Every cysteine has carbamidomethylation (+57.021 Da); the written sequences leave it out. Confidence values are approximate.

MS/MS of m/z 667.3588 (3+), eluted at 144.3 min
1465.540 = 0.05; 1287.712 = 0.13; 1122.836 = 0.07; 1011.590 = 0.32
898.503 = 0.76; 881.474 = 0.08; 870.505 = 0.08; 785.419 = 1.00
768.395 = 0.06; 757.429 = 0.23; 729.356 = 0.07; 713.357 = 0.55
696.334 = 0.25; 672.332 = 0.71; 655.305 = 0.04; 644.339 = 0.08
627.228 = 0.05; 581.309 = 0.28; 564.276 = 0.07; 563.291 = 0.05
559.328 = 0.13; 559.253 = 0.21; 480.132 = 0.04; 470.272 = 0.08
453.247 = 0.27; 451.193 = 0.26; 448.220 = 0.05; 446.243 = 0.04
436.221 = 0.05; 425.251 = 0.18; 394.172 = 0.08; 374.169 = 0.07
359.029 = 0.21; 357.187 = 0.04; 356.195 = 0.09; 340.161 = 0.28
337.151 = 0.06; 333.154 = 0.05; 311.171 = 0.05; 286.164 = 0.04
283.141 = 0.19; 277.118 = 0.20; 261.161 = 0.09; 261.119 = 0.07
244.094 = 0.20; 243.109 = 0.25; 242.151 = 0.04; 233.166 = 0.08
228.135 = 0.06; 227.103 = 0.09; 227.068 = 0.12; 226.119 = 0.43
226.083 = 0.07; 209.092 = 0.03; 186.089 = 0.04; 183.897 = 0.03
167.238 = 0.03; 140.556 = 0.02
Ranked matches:
- LPEFGQLILFEPQGGLQN (confidence 90%)
Modified residues: none; Elemental formula: C93H142N22O27; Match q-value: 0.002; Observed mass: 1999.055 Da; Order not shown by the fragments: L1-Q6, F10-E11, P12-L16, Q17-N18
Identified fragments: 186.09 internal-GQ; 209.09 internal-PE-H2O; 226.12 internal-PQ; 227.10 internal-PE; 228.14 internal-GGL; 233.17 internal-LF-CO; 242.15 internal-QL; 243.11 y_2-H2O+; 244.09 y_2-NH3+; 261.12 y_2+; 261.16 internal-LF; 277.12 internal-EF; 283.14 internal-PQG; 333.15 internal-FGQ; 340.16 internal-PQGG; 356.20 y_3-H2O+; 374.17 internal-PEF; 446.24 internal-FGQL; 453.25 internal-PQGGL; 559.25 internal-PEFGQ; 644.34 a_6+; 655.31 b_6-NH3+; 672.33 b_6+; 696.33 y_7-NH3+; 713.36 y_7+; 757.43 a_7+; 768.40 b_7-NH3+; 785.42 b_7+; 870.51 a_8+; 881.47 b_8-NH3+; 898.50 b_8+; 1011.59 b_9+

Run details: Species: Mus musculus. Recorded for this sample: strain: A20; tumor type: B cell lymphoma; extract: membrane-enriched fraction. Digestion protease: trypsin. Instrument: Q Exactive, HCD.